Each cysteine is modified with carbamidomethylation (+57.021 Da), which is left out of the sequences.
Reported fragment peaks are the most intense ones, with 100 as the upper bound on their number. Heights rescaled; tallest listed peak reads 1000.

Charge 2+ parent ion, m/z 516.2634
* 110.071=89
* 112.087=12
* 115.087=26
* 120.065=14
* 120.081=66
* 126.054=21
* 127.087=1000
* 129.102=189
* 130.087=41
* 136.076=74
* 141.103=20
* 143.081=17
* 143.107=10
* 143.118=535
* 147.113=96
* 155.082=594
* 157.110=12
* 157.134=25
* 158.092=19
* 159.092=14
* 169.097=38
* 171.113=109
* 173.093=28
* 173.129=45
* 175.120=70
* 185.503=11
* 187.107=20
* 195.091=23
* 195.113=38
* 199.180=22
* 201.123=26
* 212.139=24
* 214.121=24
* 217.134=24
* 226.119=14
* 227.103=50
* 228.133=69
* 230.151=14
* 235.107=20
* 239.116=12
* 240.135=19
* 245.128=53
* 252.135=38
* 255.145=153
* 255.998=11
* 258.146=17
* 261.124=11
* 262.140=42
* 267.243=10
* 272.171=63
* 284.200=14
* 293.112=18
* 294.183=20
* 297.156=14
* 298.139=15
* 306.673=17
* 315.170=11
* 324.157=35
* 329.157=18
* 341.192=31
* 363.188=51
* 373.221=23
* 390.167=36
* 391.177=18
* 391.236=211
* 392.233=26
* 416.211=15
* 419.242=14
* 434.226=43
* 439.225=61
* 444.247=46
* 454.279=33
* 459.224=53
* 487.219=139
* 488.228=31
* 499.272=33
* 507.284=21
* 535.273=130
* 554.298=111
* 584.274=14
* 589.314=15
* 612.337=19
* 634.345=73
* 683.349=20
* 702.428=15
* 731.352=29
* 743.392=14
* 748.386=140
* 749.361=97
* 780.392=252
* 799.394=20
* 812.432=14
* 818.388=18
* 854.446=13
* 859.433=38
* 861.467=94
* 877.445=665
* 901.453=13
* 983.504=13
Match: GPPPEYPFK
Assignment confidence: 99%
Alternatives: nothing close
Mods: none; Chemical formula: C51H70N10O13; Precursor mass error: -0.1 ppm; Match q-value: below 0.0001; Neutral mass: 1030.512 Da; Stretches of unproven order: G1-P2
Fragment annotation: 127.087 = a2+, 877.445 = y7+, 155.082 = b2+, 780.392 = y6+, 391.236 = y3+, 129.102 = y1-H2O+, 487.219 = int(PPEY), 554.298 = y4+, 147.113 = y1+, 136.076 = imm Y, 120.081 = imm F, 439.225 = y7++, 245.128 = int(PF), 227.103 = int(PE), 130.087 = y1-NH3+, 859.433 = y7-H2O+, 195.113 = int(PP), 252.135 = b3+, 390.167 = int(PEY), 324.157 = int(PPE), 217.134 = int(PF-CO), 373.221 = y3-H2O+, 683.349 = y5+, 294.183 = y2+, 293.112 = int(EY), 584.274 = int(PPPEY), 261.124 = int(YP)

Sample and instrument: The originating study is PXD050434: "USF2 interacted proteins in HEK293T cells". Origin (species): Homo sapiens. Experimental condition: strain: HEK293T; material: cells; genotype: overexpression of GFP-USF2; treatment: GFP-Trap pull-down (bait GFP-USF2); extract: GFP-Trap eluate. Proteolysis was carried out with trypsin. Acquisition details: instrument Orbitrap Exploris 240, fragmentation HCD.